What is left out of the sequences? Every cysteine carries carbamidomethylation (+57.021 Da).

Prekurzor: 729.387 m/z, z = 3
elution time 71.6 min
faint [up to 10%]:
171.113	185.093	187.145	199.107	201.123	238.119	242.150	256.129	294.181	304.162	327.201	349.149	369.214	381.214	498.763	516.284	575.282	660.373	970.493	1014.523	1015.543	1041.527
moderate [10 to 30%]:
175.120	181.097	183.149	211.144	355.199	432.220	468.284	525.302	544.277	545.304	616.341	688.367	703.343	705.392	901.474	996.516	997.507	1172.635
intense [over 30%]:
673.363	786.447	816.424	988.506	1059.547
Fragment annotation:
y1 +R: 175.120
y2 +E: 304.162
y3 +Q: 432.220
y4 +L: 545.304
y5 +A: 616.341
y6 +G: 673.363
y7 +L: 786.447
y8 +D: 901.474
y9 +S: 988.506
y10 +A: 1059.547
y11 +L: 1172.635
b2 +IP: 211.144
b4 +SA: 369.214
b5 +V: 468.284
b6 +G: 525.302
b7 +Y: 688.367
b8 +Q: 816.424
b10 +PT: 1014.523
y9-H2O: 970.493
y10-H2O: 1041.527
b10-H2O: 996.516
b10-NH3: 997.507
a2: 183.149
a7: 660.373
AV internal: 171.113
PT-H2O internal: 181.097
PS internal: 185.093
PT internal: 199.107
PSA-H2O internal: 238.119
LQ internal: 242.150
PSA internal: 256.129
GYQ internal: 349.149
PSAV internal: 355.199
PSAVGY internal: 575.282
Call: IPSAVGYQPTLASDLGALQER
Certainty: very high
Lower-ranked matches: nothing close
Mods: none

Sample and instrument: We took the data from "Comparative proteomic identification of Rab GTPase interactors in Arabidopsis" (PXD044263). The sample derives from Arabidopsis thaliana. Recorded for this sample: strain: Col-0; material: roots; treatment: naphthyl acetic acid; dose: 5 µM; time: 3 days after treatment (17 days growth); medium: 0.3x Murashige and Skoog, 1% sucrose, liquid; extract: anti-GFP co-immunoprecipitation of crosslinked microsomes. The digesting enzyme was trypsin. Acquired on Q Exactive.